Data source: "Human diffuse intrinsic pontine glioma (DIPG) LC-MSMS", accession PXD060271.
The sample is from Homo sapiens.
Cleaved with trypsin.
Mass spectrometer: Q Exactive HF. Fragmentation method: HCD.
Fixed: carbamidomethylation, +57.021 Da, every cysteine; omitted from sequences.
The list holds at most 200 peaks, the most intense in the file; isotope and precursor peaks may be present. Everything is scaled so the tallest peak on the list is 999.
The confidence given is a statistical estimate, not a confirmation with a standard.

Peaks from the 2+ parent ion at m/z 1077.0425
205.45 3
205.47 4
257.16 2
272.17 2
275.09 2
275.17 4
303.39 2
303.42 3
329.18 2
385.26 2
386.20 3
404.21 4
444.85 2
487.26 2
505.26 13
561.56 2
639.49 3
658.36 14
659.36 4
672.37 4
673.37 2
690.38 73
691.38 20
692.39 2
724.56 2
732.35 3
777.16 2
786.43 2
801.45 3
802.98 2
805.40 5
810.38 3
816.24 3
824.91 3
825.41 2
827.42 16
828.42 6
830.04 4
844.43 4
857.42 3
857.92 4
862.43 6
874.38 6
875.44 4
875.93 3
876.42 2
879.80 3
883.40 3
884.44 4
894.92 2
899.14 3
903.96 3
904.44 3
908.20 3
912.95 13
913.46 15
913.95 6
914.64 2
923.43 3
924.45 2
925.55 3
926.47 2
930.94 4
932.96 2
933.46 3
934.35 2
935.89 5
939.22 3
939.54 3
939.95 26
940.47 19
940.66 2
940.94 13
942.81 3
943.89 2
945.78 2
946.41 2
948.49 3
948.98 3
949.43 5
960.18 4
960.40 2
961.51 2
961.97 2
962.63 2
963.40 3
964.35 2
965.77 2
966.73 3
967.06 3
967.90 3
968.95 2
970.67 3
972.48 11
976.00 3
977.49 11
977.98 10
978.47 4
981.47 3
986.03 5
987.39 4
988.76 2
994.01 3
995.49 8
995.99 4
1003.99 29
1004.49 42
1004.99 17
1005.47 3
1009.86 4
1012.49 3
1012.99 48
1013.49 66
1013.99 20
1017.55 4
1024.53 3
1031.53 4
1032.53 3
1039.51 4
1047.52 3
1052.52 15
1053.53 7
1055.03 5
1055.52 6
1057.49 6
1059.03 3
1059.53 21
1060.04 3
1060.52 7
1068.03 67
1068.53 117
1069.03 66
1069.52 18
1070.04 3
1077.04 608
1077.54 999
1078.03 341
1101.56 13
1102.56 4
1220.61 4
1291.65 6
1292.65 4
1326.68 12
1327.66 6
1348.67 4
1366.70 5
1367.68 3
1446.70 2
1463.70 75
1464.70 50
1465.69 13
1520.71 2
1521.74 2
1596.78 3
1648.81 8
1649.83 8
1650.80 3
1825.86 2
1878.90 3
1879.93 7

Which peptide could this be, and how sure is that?
1. KAEGGGGGGRPGAPAAGDGKTEQK (secure, 99%)

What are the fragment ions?
  257.16 y2-H2O
  275.17 y2
  329.18 b3
  386.20 b4
  404.21 y3
  505.26 y4
  672.37 y6-H2O
  673.37 y6-H2O iso1
  690.38 y6
  691.38 y6 iso1
  692.39 y6 iso2
  732.35 b18^2+
  805.40 y7
  810.38 b10-NH3
  824.91 b20^2+
  825.41 b20^2+ iso1
  827.42 b10
  828.42 b10 iso1
  844.43 y8-H2O
  862.43 y8
  875.44 b21^2+
  875.93 b21^2+ iso1
  884.44 y20^2+
  904.44 y21-NH3^2+
  912.95 y21^2+
  913.46 y21^2+ iso1
  933.46 y9
  939.95 b22^2+
  968.95 y22-NH3^2+
  1003.99 b23^2+
  1004.49 b23^2+ iso1
  1004.99 b23^2+ iso2
  1012.99 y23^2+
  1013.49 y23^2+ iso1
  1013.99 y23^2+ iso2
  1024.53 a13
  1052.52 b13
  1053.53 b13 iso1
  1068.03 p-H2O^2+
  1068.53 p-NH3^2+
  1069.03 p-NH3^2+ iso1
  1077.04 p^2+
  1077.54 p^2+ iso1
  1078.03 p^2+ iso2
  1101.56 y11
  1102.56 y11 iso1
  1220.61 b15
  1291.65 b16
  1292.65 b16 iso1
  1326.68 y14
  1348.67 b17
  1463.70 b18
  1464.70 b18 iso1
  1520.71 b19
  1648.81 b20
  1878.90 b22

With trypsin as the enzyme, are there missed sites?
No cut occurred after K1 and K20, so the count is 2.

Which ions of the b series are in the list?
b3, b4, b10, b13, b15, b16, b17, b18, b19, b20, b21, b22 and b23.

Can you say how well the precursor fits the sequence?
By calculation the m/z is 1077.0383, which means an error of +3.9 ppm.